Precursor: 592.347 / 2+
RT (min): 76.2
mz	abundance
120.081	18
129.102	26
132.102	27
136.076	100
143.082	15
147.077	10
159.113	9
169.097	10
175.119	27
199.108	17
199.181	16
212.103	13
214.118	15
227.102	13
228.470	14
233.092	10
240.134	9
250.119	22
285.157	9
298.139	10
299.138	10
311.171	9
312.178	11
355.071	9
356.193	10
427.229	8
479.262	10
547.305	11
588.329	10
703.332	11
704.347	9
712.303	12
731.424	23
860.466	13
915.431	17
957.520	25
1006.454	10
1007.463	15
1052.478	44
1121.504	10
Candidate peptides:
#1 LIPEALLAGMR, firm, 99%
Matched intensity: 19%; Cleavages seen: 5 of 10; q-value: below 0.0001; Protein match: BEN domain-containing protein 3 (BEND3, Q5T5X7); Protein's organism: Homo sapiens; Observed mass: 1182.679 Da
Peak annotations:
175.119 y1
199.181 a2
479.262 y9++
547.305 y5
731.424 y7
860.466 y8
957.520 y9

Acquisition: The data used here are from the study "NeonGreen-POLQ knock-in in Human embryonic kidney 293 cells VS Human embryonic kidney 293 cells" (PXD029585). Source species: Homo sapiens. The sample: strain: HEK-293T; material: nuclear extract; extract: mNeonGreen-Trap immunoprecipitation. The protein sample was treated with trypsin for digestion. Instrument: Orbitrap Exploris 480, HCD.